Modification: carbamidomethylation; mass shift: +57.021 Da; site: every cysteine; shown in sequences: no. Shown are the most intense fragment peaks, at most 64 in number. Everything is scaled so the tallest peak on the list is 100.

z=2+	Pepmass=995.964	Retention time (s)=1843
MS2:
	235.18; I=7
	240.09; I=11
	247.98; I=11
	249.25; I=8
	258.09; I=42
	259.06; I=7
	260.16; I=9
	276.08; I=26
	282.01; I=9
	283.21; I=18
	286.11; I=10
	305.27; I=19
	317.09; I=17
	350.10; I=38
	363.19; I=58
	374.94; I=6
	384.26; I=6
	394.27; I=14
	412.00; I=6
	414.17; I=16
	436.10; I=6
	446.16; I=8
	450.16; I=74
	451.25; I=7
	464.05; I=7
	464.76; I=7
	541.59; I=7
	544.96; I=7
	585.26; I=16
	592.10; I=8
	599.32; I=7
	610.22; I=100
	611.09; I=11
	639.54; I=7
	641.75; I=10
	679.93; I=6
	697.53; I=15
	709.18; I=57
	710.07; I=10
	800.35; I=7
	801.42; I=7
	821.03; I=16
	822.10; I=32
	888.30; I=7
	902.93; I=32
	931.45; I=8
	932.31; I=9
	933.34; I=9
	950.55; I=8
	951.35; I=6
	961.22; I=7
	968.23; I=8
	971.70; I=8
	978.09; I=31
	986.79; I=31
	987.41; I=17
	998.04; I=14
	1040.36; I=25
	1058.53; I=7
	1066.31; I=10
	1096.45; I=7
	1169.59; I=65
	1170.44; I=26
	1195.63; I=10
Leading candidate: SVYFTGNRDEIVCSSEK (confidence 0.99)
PTMs: only the fixed ones
Monoisotopic mass: 1989.9102 Da
Share of listed intensity explained: 62%
Backbone bonds with an ion: 11 of 16
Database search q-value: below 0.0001
Protein: ESX secretion system protein YukB (yukB, C0SPA7)
Protein positions: 98-114
Species: Bacillus subtilis
Precursor neutral mass: 1989.913 Da
Identified fragments:
610.22 → y(5)
450.16 → y(4)
1169.59 → b(10)
363.19 → y(3)
709.18 → y(6)
258.09 → y(2)-H2O
350.10 → b(3)
902.93 → y(15)++
822.10 → y(7)
986.79 → prec-H2O++
276.08 → y(2)
1170.44 → b(10) isotope
1040.36 → b(9)
585.26 → b(10)++
697.53 → y(12)++
611.09 → y(5) isotope
710.07 → y(6) isotope
641.75 → b(11)++
1066.31 → y(9)
592.10 → y(5)-H2O
451.25 → y(4) isotope

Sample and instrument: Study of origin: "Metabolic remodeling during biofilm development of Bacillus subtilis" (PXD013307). Organism(s): Bacillus subtilis subsp. subtilis NCIB 3610 = ATCC 6051 = DSM 10. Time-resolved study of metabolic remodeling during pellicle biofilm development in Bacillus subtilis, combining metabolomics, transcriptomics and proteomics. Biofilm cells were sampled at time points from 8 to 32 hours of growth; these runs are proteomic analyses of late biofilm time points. Experimental condition: strain: NCIB 3610; material: pellicle biofilm cells; time: 28 h. The proteins underwent trypsin digestion. Ion dissociation was performed by HCD. Fragment tolerance: 0.5 m/z.